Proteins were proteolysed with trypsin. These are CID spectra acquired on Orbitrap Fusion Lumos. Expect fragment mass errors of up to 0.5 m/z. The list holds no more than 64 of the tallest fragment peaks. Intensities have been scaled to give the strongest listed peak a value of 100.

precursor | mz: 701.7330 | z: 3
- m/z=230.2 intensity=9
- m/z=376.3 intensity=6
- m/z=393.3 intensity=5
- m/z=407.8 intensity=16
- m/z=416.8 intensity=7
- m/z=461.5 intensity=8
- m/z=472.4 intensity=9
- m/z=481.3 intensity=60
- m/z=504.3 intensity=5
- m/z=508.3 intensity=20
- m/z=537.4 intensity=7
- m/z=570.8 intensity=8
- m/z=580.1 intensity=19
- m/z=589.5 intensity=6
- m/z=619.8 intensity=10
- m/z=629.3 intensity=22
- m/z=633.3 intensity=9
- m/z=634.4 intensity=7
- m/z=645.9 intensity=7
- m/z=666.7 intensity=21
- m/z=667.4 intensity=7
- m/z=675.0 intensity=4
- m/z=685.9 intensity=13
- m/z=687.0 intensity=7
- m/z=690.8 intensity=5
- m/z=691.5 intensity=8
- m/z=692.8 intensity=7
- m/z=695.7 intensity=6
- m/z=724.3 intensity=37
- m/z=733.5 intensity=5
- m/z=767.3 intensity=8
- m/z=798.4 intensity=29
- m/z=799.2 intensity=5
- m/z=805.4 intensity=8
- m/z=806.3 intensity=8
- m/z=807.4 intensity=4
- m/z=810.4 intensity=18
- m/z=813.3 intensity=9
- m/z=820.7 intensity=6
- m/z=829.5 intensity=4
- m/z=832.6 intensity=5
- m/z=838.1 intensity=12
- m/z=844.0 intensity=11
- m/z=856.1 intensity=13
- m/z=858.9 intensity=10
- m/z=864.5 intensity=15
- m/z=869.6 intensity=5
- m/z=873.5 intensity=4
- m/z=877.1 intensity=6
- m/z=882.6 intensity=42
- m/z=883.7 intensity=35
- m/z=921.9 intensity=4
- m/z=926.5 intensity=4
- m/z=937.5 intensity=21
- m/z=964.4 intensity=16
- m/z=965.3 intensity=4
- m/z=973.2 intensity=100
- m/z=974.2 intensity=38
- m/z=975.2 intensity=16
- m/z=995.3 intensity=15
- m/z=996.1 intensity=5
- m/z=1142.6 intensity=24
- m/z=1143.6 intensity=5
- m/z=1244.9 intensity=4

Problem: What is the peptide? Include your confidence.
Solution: (tmt)-YDASFITDEVK(tmt)K(tmt) (99%)

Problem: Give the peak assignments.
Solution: y1+ (376.3), b1+ (393.3), y3++ (416.8), y4++ (481.3), b2+ (508.3), y6++ (589.5), y7++ (645.9), b10++ (685.9), y2+ (733.5), y10++ (798.4), b5+ (813.3), y3+ (832.6), b11++ (864.5), b6+ (926.5), b8+ (1142.6), b8+ 13C (1143.6)

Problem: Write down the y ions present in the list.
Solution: y1, y2, y3, y4, y6, y7 and y10.

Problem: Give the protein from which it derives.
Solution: Microsomal triglyceride transfer protein large subunit (Mttp, D4A1W8), residues 511 to 522.

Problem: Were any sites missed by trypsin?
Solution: The sequence shows 1: after K11.

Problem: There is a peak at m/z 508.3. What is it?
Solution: The ion observed at m/z 508.3 is b2+. It represents the first 2 residues (YD), charge 1+.